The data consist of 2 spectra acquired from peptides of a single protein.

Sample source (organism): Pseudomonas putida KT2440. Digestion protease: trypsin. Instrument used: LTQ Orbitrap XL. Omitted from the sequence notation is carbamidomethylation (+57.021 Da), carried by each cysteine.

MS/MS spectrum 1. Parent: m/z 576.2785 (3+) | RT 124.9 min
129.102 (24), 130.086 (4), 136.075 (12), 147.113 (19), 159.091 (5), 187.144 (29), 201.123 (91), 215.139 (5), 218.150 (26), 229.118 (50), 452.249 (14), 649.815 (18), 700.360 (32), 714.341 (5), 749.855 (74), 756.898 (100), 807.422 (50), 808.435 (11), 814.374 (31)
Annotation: 201.123 is a2, 749.855 is y12^2, 229.118 is b2, 814.374 is y13^2, 218.150 is y2, 129.102 is y1-18, 147.113 is y1, 649.815 is y10^2, 452.249 is y4, 136.075 is Imm-Y, 159.091 is Imm-W, 714.341 is y6, 130.086 is y1-17
Proposed peptide: VEAEWNQRFDAYAK - 99%

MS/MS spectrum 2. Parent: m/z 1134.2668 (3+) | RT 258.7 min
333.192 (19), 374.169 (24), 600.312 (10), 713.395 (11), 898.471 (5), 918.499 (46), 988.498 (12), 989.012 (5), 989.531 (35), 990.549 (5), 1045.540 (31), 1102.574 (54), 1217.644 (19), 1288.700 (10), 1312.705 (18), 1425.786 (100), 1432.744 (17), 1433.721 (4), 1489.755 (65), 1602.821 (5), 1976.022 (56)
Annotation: 1425.786 is b14, 1489.755 is y15, 1976.022 is y19, 1102.574 is b11, 918.499 is y8, 989.531 is y9, 1045.540 is b10, 374.169 is internal-PEF, 1217.644 is y11, 333.192 is y2, 1312.705 is b13, 1432.744 is y14, 988.498 is y19^2, 713.395 is b7, 1288.700 is y12, 600.312 is b6, 898.471 is b9, 1602.821 is y16
Proposed peptide: KASQNALNAFGPLLPEFLGGSADLAGSNLTLWK - 90%

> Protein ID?
Transketolase (tktA, Q88D62).

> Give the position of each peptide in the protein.
VEAEWNQRFDAYAK (302-315), KASQNALNAFGPLLPEFLGGSADLAGSNLTLWK (358-390).

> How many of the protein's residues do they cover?
Residues covered: 47; residues in the protein: 665; coverage: 7%.